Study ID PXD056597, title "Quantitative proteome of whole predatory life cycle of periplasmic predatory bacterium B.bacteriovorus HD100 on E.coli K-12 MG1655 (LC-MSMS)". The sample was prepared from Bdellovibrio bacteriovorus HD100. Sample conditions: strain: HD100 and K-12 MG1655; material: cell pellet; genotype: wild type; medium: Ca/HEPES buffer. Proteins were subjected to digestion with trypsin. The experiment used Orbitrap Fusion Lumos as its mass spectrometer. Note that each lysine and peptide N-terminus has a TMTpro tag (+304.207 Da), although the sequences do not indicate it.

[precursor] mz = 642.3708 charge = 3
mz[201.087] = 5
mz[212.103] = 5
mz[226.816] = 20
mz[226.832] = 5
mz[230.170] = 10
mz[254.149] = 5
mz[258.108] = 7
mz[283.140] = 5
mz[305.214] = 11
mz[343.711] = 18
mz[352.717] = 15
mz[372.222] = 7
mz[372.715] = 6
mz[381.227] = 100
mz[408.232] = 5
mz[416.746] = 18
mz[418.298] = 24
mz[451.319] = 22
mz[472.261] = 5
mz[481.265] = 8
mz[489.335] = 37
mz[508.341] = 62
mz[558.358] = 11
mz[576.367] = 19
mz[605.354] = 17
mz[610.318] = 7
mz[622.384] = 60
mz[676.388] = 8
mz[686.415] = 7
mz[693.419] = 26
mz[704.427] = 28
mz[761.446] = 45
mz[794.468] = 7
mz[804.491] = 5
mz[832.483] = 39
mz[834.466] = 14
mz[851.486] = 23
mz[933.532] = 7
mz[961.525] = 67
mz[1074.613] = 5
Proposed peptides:
- LASQGAELGTANGK | very high
Modifications: only the fixed ones | Chemical formula: C70[13C]14H143N19[15N]4O27 | Error: +1.6 ppm | Share of listed intensity explained: 70% | Backbone bonds with an ion: 13 of 13 | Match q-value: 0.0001 | Species: Bdellovibrio bacteriovorus | Order not fixed by the main ion series: none
Labelled peaks: y1 at 451.32; y2 at 508.34; y3 at 622.38; y4 at 693.42; y5 at 794.47; y6 at 851.49; b1 at 418.30; b2 at 489.34; b3 at 576.37; b4 at 704.43; b5 at 761.45; b6 at 832.48; b7 at 961.53; b8 at 1074.61; y3-NH3 at 605.35; y4-NH3 at 676.39; y6-NH3 at 834.47; b3-H2O at 558.36; b4-H2O at 686.42; a6 at 804.49; a7 at 933.53; AE internal at 201.09; GAE internal at 258.11; whole tag at 305.21